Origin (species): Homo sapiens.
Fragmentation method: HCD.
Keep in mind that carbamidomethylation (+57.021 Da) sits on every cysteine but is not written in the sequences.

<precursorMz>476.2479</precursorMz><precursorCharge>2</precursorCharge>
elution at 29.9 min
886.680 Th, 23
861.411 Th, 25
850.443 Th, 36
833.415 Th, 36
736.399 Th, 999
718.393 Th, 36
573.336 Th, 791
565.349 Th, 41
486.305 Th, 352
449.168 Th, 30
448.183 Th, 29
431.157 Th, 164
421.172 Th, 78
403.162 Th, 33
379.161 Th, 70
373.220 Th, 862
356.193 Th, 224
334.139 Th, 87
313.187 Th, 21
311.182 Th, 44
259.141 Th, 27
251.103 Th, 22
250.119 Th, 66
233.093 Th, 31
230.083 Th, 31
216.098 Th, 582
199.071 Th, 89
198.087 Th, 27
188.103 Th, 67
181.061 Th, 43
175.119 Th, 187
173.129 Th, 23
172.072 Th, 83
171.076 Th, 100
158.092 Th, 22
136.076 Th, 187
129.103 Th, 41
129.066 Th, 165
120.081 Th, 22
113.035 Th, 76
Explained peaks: {"y1 +R": 175.12, "y3 +PT": 373.22, "y4 +I": 486.31, "y5 +S": 573.34, "y6 +Y": 736.40, "y7 +N": 850.44, "b2 +TN": 216.10, "b3 +Y": 379.16, "y1-NH3": 158.09, "y2-NH3": 259.14, "y3-NH3": 356.19, "y6-H2O": 718.39, "y7-NH3": 833.42, "b2-H2O": 198.09, "b2-NH3": 199.07, "b4-H2O": 448.18, "b4-NH3": 449.17, "a2": 188.10, "YS-H2O internal": 233.09, "YS internal": 251.10, "imm Y": 136.08}
Likeliest peptide: TNYSIPTR
Posterior probability: 99%
Formula: C41H66N12O14
Error: -0.9 ppm
Explained intensity: 80%
Protein's organism: Homo sapiens
Residues whose order the peaks leave open: P6-T7